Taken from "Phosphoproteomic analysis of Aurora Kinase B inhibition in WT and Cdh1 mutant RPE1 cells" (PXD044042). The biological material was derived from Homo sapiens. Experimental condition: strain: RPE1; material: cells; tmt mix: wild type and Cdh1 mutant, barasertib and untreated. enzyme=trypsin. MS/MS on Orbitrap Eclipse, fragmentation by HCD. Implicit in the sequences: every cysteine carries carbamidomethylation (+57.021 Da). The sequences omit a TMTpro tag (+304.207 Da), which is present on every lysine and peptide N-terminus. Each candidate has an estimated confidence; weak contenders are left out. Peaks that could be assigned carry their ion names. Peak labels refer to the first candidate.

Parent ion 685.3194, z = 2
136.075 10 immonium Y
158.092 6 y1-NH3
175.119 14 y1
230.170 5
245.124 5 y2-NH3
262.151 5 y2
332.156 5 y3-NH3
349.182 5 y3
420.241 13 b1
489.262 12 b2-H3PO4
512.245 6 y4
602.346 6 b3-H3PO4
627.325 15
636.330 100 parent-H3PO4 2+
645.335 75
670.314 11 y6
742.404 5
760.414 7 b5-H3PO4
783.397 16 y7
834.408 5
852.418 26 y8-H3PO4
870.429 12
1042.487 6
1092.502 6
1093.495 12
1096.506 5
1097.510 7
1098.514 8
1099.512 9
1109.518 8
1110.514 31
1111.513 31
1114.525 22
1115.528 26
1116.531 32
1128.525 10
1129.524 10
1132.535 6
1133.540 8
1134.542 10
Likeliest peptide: DS[+79.9663]LGTYSSR
ID confidence: 99%
Mods: phosphorylation on S2 | Chemical formula: C48[13C]7H90N13[15N]2O23P | Theoretical neutral mass: 1368.6247 Da | Error: -0.3 ppm | Bond coverage: 7 of 8 | Source protein: 182 kDa tankyrase-1-binding protein (TNKS1BP1, Q9C0C2) | Protein positions: 871-879 | Neutral mass: 1368.624 Da